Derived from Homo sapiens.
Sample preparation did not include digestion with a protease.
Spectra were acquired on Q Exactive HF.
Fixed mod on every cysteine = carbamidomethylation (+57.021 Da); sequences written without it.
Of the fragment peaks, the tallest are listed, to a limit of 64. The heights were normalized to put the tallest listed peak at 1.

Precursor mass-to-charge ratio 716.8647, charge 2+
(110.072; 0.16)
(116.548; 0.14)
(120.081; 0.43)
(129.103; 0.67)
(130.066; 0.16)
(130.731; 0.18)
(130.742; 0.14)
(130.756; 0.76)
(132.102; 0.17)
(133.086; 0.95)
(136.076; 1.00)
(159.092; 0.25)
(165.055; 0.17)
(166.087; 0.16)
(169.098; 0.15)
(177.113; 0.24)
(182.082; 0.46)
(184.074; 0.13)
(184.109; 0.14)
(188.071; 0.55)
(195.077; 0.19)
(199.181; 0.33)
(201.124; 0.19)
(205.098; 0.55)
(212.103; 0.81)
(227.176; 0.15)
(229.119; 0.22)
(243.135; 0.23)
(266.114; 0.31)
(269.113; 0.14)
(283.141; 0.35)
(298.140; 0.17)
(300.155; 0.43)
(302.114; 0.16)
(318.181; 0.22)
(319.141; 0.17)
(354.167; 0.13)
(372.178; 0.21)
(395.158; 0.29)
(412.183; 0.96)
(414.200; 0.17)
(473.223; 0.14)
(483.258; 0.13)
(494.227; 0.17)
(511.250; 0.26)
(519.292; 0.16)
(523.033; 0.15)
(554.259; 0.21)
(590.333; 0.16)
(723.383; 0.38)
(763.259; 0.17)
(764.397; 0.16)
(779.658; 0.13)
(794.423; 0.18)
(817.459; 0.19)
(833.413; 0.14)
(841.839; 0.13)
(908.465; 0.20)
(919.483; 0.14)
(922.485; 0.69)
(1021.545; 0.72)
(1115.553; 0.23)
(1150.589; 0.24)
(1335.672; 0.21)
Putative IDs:
1) NPAEVGAAGKGYLW (99%)
Chemical formula: C66H97N17O19 | Precursor mass error: +0.1 ppm | Bond coverage: 8 of 13 | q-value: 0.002 | Protein match: Translation initiation factor eIF2B subunit epsilon (EIF2B5, Q13144) | Protein positions: 484-497 | Neutral mass: 1431.715 Da | Order taken from the database: N1-P2, G6-A7, G9-Y12
Peak assignments:
(110.072; 0.16) unknown
(116.548; 0.14) unknown
(120.081; 0.43) unknown
(129.103; 0.67) unknown
(130.066; 0.16) unknown
(130.731; 0.18) unknown
(130.742; 0.14) unknown
(130.756; 0.76) unknown
(132.102; 0.17) unknown
(133.086; 0.95) unknown
(136.076; 1.00) imm(Y)
(159.092; 0.25) imm(W)
(165.055; 0.17) unknown
(166.087; 0.16) unknown
(169.098; 0.15) internal PA
(177.113; 0.24) unknown
(182.082; 0.46) unknown
(184.074; 0.13) unknown
(184.109; 0.14) a2
(188.071; 0.55) unknown
(195.077; 0.19) b2-NH3
(199.181; 0.33) unknown
(201.124; 0.19) internal EV-CO
(205.098; 0.55) y1
(212.103; 0.81) b2
(227.176; 0.15) unknown
(229.119; 0.22) internal EV
(243.135; 0.23) unknown
(266.114; 0.31) b3-NH3
(269.113; 0.14) unknown
(283.141; 0.35) b3
(298.140; 0.17) internal PAE
(300.155; 0.43) internal AEV
(302.114; 0.16) unknown
(318.181; 0.22) y2
(319.141; 0.17) unknown
(354.167; 0.13) unknown
(372.178; 0.21) unknown
(395.158; 0.29) b4-NH3
(412.183; 0.96) b4
(414.200; 0.17) unknown
(473.223; 0.14) unknown
(483.258; 0.13) a5
(494.227; 0.17) b5-NH3
(511.250; 0.26) b5
(519.292; 0.16) unknown
(523.033; 0.15) unknown
(554.259; 0.21) unknown
(590.333; 0.16) unknown
(723.383; 0.38) y6
(763.259; 0.17) unknown
(764.397; 0.16) unknown
(779.658; 0.13) unknown
(794.423; 0.18) y7
(817.459; 0.19) unknown
(833.413; 0.14) unknown
(841.839; 0.13) unknown
(908.465; 0.20) unknown
(919.483; 0.14) unknown
(922.485; 0.69) y9
(1021.545; 0.72) y10
(1115.553; 0.23) b12
(1150.589; 0.24) y11
(1335.672; 0.21) unknown